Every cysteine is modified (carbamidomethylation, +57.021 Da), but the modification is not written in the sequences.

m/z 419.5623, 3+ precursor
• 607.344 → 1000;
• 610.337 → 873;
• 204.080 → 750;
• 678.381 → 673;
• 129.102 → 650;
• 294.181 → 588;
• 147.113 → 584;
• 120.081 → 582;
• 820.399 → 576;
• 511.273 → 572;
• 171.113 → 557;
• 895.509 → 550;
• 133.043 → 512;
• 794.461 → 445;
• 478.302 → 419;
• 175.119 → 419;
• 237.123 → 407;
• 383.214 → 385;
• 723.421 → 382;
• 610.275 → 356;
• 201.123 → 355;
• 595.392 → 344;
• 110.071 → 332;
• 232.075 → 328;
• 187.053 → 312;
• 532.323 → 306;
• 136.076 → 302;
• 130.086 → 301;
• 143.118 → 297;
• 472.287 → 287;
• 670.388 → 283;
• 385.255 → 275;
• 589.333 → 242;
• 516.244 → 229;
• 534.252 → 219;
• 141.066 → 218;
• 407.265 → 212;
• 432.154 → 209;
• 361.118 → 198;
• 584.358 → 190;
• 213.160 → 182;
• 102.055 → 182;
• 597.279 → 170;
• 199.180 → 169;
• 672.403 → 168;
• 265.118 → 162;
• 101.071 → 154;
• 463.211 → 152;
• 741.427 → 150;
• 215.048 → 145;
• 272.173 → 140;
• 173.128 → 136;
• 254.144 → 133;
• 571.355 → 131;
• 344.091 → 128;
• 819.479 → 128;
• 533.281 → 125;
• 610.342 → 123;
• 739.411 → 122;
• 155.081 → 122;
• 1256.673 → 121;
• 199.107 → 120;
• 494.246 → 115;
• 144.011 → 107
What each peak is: imm Q = 101.071 | imm H = 110.071 | imm Y = 136.076 | a2 = 171.113 | y1 = 175.119 | b2 = 199.107 | y3 = 383.214 | b4 = 463.211 | y4-NH3 = 494.246 | y4 = 511.273 | b5-H2O = 516.244 | b5 = 534.252 | y5 = 610.342 | y6 = 723.421 | y7 = 794.461 | y8 = 895.509 | parent = 1256.673
First choice: PTYTAIVQHAR
Match confidence: almost certain
Modifications: none; Molecular formula: C56H89N17O16; Calculated monoisotopic mass: 1255.6673 Da; Bonds covered: 8 of 10; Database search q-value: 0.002; Residues the ladder does not order: P1-T2, H9-A10

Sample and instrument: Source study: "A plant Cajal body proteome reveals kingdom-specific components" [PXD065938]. Species of origin: Nicotiana benthamiana. Sample conditions: material: leaf nuclear fractions and isolated Cajal bodies; extract: fluorescence-activated sorted nuclei and particles, crosslink reversed; method: label-free, Orbitrap Exploris 480, top20 HCD; pooled peak list. Cleavage enzyme: trypsin. These are deconvoluted peaks, so an ion of higher charge, the precursor included, can appear at its 1+ m/z.